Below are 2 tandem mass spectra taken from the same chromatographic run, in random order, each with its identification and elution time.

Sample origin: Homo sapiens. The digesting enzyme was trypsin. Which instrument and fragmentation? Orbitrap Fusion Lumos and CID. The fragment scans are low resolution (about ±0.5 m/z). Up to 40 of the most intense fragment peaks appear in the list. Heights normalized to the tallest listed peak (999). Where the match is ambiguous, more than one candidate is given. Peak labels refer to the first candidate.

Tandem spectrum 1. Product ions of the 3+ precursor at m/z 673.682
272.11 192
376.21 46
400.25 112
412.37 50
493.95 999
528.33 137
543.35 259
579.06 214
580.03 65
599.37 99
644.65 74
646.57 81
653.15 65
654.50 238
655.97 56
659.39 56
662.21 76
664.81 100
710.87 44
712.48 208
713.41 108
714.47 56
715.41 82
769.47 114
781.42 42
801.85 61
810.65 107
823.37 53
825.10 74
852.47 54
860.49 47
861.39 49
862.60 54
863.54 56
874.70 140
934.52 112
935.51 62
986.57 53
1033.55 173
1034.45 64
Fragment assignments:
y(2): 272.11
y(6): 823.37
y(6)^2: 412.37
y(7): 986.57
y(7)^2: 493.95
y(8)^2: 543.35
y(9)^2: 579.06
y(11)^2: 710.87
y(13)^2: 810.65
b(2): 400.25
b(3): 528.33
b(4): 599.37
b(5): 712.48
b(6): 863.54
b(7): 934.52
b(8): 1033.55
b(12)^2: 825.10
b(13)^2: 874.70
y(10)^2 or b(10)-18^2: 654.50
b(5)+i: 713.41
b(7)+i: 935.51
b(8)+i: 1034.45
Top candidate: [TMT6plex]-AVQALC[Trioxidation]AVYEHWVPR (probable)
RT: 117.2 min

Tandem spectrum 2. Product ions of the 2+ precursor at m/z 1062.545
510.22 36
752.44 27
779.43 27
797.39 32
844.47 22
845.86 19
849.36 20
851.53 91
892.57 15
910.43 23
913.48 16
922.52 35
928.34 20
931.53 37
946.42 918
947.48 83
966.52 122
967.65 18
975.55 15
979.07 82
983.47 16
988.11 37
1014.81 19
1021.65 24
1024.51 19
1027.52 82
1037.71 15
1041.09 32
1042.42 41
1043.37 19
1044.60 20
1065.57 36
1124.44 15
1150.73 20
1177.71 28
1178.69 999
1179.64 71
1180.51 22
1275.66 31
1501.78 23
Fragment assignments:
y(8): 849.36
y(9): 946.42
b(5): 752.44
b(6): 851.53
b(7): 966.52
b(8): 1065.57
b(9): 1178.69
b(10): 1275.66
b(12): 1501.78
b(14)^2: 844.47
b(16)^2: 931.53
b(17)^2: 988.11
y(9)-18: 928.34
b(17)-18^2: 979.07
a(9): 1150.73
y(9)+i: 947.48
b(7)+i: 967.65
b(9)+i: 1179.64
Top candidate: [TMT6plex]-HSNALVDVLPPEADSSIM (secure)
RT: 110.6 min